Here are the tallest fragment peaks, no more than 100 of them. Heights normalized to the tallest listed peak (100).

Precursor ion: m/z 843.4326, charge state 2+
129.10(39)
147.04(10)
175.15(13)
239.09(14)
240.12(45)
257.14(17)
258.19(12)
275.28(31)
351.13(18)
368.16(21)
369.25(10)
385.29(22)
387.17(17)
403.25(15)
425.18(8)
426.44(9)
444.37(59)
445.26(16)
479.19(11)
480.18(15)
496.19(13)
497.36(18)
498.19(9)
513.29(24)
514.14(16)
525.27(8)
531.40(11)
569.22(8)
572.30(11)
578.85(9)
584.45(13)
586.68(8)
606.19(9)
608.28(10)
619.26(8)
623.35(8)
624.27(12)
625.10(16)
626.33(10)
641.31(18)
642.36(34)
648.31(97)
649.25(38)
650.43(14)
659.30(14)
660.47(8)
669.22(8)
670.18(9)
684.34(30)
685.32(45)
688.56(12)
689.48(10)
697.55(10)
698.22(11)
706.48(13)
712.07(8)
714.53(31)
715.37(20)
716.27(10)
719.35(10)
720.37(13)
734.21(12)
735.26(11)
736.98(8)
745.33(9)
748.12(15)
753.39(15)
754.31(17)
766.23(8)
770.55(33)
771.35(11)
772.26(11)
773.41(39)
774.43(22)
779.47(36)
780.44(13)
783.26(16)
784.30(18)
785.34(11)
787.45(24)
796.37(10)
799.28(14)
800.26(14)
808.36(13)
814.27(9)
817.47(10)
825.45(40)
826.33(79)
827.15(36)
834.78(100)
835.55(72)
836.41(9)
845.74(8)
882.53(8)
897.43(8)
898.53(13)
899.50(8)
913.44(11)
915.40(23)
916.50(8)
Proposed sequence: EKEQQQQQQQQKK
Match confidence: firm, 99%
Not ruled out: none close
PTMs: none
Chemical formula: C68H116N24O26
Calculated mass: 1684.8493 Da
Mass error: +0.8 ppm
Intensity explained: 26%
Cleavages seen: 9 of 12
Observed mass: 1684.851 Da
Residues the ladder does not order: E1-E3
Identified fragments: y1 = 147.04 | y2 = 275.28 | y3 = 403.25 | y4 = 531.40 | y5 = 659.30 | y6 = 787.45 | y7 = 915.40 | y9(2+) = 586.68 | b3 = 387.17 | y1-H2O = 129.10 | y3-H2O = 385.29 | y4-H2O = 513.29 | y7-H2O = 897.43 | b2-H2O = 240.12 | b4-H2O = 497.36 | b6-H2O = 753.39 | b6-NH3 = 754.31 | b7-NH3 = 882.53 | b10(2+) or y5-NH3 = 642.36 | precursor-H2O(2+) = 834.78 | y7 M+1 = 916.50

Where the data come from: Organism of origin: Mus musculus. Sample conditions: material: foetal testis; time: embryonic day 16.5; genotype: wild type; treatment: benzonase; extract: anti-HA immunoprecipitation. Proteolysis: trypsin. Instrument = Orbitrap Fusion Lumos; fragmentation = HCD. Expect fragment mass errors of up to 0.5 m/z.